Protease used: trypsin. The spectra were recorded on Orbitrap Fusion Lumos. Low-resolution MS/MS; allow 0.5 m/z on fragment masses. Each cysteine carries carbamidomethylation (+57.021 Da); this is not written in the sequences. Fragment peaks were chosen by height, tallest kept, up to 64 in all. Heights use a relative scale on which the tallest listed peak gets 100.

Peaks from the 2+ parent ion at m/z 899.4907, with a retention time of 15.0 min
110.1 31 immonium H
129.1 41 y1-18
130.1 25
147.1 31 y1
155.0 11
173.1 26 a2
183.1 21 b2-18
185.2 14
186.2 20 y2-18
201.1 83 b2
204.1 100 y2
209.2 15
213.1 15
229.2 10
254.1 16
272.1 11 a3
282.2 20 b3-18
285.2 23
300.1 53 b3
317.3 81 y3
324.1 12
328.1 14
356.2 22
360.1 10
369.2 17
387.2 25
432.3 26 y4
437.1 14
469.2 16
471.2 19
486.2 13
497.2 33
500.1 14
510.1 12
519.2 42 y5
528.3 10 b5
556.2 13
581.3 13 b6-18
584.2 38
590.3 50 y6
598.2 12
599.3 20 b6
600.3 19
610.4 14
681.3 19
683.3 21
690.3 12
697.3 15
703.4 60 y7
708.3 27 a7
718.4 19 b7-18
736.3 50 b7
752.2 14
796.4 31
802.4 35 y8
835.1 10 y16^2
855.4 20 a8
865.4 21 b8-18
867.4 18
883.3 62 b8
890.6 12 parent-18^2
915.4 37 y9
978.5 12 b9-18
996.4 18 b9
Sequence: EAVLDAHFLVLASDLGK (very strong)
Molecular formula: C82H132N20O25; Error: -0.2 ppm; Backbone bonds with an ion: 15 of 16; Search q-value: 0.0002; Residues whose order the peaks leave open: L4-D5